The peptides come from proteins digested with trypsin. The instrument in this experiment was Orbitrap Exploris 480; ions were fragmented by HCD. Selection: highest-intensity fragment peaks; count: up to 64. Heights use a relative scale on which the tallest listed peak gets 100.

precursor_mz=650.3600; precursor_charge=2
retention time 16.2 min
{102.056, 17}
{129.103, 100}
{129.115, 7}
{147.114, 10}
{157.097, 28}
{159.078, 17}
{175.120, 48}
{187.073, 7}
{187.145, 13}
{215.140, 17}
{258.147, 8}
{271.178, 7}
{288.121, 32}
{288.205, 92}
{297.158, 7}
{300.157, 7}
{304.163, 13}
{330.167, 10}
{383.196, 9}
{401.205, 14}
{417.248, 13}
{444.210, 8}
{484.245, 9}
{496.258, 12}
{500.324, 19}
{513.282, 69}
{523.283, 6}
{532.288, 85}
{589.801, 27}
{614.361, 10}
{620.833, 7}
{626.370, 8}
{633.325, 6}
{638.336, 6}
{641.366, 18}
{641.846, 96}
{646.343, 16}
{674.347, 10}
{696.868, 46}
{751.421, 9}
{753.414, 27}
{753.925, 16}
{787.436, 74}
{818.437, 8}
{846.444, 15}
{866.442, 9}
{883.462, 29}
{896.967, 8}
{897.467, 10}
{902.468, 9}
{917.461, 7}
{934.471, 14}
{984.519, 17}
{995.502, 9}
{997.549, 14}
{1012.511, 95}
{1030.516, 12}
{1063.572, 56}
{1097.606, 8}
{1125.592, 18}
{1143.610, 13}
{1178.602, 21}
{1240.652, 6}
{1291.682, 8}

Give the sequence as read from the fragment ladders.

The precursor ion (m/z 650.3600, charge 2+) has a neutral mass of 1298.705 Da.

The y-ion series, read from the C-terminus, with a start of 19.018 (water plus a proton):
y1 175.120: +156.102 = R
y2 288.205: +113.085 = L/I
y3 417.248: +129.043 = E
y 674.347: +257.099 = a gap that could be A + W, or E + Q
y 787.436: +113.089 = L/I
y 902.468: +115.032 = D
y 1030.516: +128.048 = Q
y 1143.610: +113.094 = L/I
From the final y ion to the full peptide (MH+): 156.10 = R

b-ion ladder, read starting at the N-terminus, from a single proton (1.007):
b 513.282: +512.275 = a stretch that the mass alone does not identify
b 626.370: +113.088 = L/I
b 883.462: +257.092 = a gap that could be E + Q
b 1012.511: +129.049 = E
b 1125.592: +113.081 = L/I
Last b ion to MH+ minus water: 156.11 = R

That gives RLQDL[257.092]ELR; these steps do not settle the rest. L stands for leucine or isoleucine, which have the same mass.

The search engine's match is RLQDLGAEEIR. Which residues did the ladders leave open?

GAE accounts for the 257.092 gap (calc. 257.101).
The peptide's calculated mass is 1298.694 Da.

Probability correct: 99%
Explained peaks:
ion	m/z
imm E	102.056
a1	129.115
y1	175.120
y2-NH3	271.178
y2	288.205
y5-H2O++	300.157
y3	417.248
b4-NH3	496.258
b4	513.282
b5	626.370
precursor-NH3++	641.846
y6	674.347
y7	787.436
b8-NH3	866.442
b8	883.462
y8	902.468
a9	984.519
b9-NH3	995.502
b9	1012.511
y9	1030.516
a10	1097.606
b10	1125.592
y10	1143.610
Another precursor seems to contribute: GVTGEITIDPNTHNPQKK, 3+, precursor 650.34. Ions: y1 147.114, b2 157.097, b3 258.147, b5 444.210, y4 500.324, y5 614.361, y6 751.421, y9 1063.572, y10 1178.602, y11 1291.682